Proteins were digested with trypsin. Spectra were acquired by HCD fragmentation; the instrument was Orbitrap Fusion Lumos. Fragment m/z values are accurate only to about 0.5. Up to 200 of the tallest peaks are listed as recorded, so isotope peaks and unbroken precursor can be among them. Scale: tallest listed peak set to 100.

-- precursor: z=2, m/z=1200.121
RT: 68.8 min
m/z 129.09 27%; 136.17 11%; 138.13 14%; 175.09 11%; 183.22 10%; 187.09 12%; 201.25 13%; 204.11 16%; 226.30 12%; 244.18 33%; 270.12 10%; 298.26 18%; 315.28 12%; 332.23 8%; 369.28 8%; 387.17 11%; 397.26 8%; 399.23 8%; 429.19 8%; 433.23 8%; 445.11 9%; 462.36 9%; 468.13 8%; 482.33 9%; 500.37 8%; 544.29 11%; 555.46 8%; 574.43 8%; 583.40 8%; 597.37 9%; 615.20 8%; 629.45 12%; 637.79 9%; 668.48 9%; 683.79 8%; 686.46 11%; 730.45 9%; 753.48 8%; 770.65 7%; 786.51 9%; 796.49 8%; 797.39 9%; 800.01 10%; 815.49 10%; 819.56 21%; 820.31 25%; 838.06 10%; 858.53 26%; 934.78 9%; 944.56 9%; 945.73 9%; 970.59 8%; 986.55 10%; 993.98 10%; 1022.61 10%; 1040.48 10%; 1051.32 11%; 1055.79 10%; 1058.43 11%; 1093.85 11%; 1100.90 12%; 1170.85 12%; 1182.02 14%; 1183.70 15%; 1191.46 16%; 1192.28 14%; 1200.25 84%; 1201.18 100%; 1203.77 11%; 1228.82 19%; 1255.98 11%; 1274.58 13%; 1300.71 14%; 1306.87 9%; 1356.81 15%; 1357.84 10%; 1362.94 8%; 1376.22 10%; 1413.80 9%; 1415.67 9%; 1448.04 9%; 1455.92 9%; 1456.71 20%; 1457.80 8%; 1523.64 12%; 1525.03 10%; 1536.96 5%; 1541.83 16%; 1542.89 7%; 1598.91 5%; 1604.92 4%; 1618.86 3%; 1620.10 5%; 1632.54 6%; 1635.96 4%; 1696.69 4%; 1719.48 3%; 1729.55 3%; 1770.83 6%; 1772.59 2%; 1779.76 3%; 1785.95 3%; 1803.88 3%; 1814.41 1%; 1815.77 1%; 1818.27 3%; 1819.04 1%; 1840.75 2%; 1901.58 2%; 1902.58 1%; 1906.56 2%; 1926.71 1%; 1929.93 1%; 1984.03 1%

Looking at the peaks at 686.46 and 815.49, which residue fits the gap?
The step is 129.03; glutamate (E) has residue mass 129.04 and matches it.

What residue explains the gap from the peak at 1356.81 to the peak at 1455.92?
Measured gap 99.11 versus residue mass 99.07: a match to valine (V).

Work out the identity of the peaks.
y2 244.18; y3 315.28; y4 462.36; y8 858.53; y9 986.55; y13 1356.81; y14 1455.92; y17 1770.83; b3 387.17; b4 500.37; b5 629.45; b6 686.46; b7 815.49; b8 944.56; b12 1300.71; b13 1413.80; b14 1541.83; y1-18 129.09; b3-18 369.28; b4-18 482.33; b6-18 668.48; b7-18 797.39; prec-18^2 1191.46; y13 M+1 1357.84; b14 M+1 1542.89

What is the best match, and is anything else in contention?
KEEIEGEEVSGLIQPAEVFAPK
Probability correct: 99%

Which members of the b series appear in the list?
b3, b4, b5, b6, b7, b8, b12, b13 and b14.